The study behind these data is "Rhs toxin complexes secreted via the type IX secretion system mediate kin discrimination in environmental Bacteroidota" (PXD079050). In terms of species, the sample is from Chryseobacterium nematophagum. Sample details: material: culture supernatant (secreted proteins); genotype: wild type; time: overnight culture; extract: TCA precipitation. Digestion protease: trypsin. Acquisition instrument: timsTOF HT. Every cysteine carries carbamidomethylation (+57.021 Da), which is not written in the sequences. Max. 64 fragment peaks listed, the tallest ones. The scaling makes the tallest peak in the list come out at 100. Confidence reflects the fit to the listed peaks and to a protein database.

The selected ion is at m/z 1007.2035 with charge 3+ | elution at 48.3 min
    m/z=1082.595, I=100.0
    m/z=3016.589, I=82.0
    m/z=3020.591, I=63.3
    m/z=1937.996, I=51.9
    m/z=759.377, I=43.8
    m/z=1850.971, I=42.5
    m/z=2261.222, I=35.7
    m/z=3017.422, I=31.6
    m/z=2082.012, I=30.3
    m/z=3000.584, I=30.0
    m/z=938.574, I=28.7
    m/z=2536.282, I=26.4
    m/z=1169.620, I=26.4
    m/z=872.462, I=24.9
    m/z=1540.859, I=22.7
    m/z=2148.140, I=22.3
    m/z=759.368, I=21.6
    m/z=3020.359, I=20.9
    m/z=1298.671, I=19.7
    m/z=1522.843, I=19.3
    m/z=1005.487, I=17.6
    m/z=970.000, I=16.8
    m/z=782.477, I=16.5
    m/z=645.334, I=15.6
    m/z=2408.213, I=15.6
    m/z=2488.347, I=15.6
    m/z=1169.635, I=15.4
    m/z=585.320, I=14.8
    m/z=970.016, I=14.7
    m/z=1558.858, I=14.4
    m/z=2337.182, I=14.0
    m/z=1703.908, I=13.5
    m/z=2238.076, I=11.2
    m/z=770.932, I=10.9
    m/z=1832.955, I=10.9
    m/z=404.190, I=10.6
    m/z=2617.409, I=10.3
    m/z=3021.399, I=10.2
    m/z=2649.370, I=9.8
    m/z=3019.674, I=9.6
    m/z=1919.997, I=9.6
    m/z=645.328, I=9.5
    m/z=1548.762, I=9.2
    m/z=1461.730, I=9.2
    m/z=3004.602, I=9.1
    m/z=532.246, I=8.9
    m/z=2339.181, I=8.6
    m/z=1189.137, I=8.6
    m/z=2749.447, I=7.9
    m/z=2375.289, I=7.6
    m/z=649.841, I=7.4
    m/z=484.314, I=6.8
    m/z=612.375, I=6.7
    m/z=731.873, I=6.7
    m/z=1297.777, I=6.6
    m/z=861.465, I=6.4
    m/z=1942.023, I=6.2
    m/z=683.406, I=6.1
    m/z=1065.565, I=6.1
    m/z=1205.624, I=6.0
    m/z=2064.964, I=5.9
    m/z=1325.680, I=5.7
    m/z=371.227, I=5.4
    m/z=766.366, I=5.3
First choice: GTIVIQAVRPVYSSSYESPLINLQDNR
Assignment confidence: 99%
Calculated mass: 3018.5774 Da; Error: +3.7 ppm; Share of listed intensity explained: 63%; Bonds covered: 17 of 26
Peaks accounted for:
    m/z=1082.595, I=100.0 (y9)
    m/z=3016.589, I=82.0 (unknown)
    m/z=3020.591, I=63.3 (unknown)
    m/z=1937.996, I=51.9 (b18)
    m/z=759.377, I=43.8 (y6)
    m/z=1850.971, I=42.5 (b17)
    m/z=2261.222, I=35.7 (b21)
    m/z=3017.422, I=31.6 (unknown)
    m/z=2082.012, I=30.3 (y18)
    m/z=3000.584, I=30.0 (unknown)
    m/z=938.574, I=28.7 (b9)
    m/z=2536.282, I=26.4 (y22)
    m/z=1169.620, I=26.4 (y10)
    m/z=872.462, I=24.9 (y7)
    m/z=1540.859, I=22.7 (b15-H2O)
    m/z=2148.140, I=22.3 (b20)
    m/z=759.368, I=21.6 (unknown)
    m/z=3020.359, I=20.9 (unknown)
    m/z=1298.671, I=19.7 (y11)
    m/z=1522.843, I=19.3 (unknown)
    m/z=1005.487, I=17.6 (unknown)
    m/z=970.000, I=16.8 (unknown)
    m/z=782.477, I=16.5 (b8)
    m/z=645.334, I=15.6 (y5)
    m/z=2408.213, I=15.6 (y21)
    m/z=2488.347, I=15.6 (b23)
    m/z=1169.635, I=15.4 (unknown)
    m/z=585.320, I=14.8 (y10 2+)
    m/z=970.016, I=14.7 (unknown)
    m/z=1558.858, I=14.4 (b15)
    m/z=2337.182, I=14.0 (y20)
    m/z=1703.908, I=13.5 (b16-H2O)
    m/z=2238.076, I=11.2 (unknown)
    m/z=770.932, I=10.9 (b15-H2O 2+)
    m/z=1832.955, I=10.9 (b17-H2O)
    m/z=404.190, I=10.6 (y3)
    m/z=2617.409, I=10.3 (unknown)
    m/z=3021.399, I=10.2 (unknown)
    m/z=2649.370, I=9.8 (y23)
    m/z=3019.674, I=9.6 (unknown)
    m/z=1919.997, I=9.6 (b18-H2O)
    m/z=645.328, I=9.5 (unknown)
    m/z=1548.762, I=9.2 (y13)
    m/z=1461.730, I=9.2 (y12)
    m/z=3004.602, I=9.1 (unknown)
    m/z=532.246, I=8.9 (y4)
    m/z=2339.181, I=8.6 (unknown)
    m/z=1189.137, I=8.6 (unknown)
    m/z=2749.447, I=7.9 (unknown)
    m/z=2375.289, I=7.6 (b22)
    m/z=649.841, I=7.4 (y11 2+)
    m/z=484.314, I=6.8 (b5)
    m/z=612.375, I=6.7 (b6)
    m/z=731.873, I=6.7 (unknown)
    m/z=1297.777, I=6.6 (b12)
    m/z=861.465, I=6.4 (b16 2+)
    m/z=1942.023, I=6.2 (unknown)
    m/z=683.406, I=6.1 (b7)
    m/z=1065.565, I=6.1 (y9-NH3)
    m/z=1205.624, I=6.0 (unknown)
    m/z=2064.964, I=5.9 (y18-NH3)
    m/z=1325.680, I=5.7 (unknown)
    m/z=371.227, I=5.4 (b4)
    m/z=766.366, I=5.3 (y13-NH3 2+)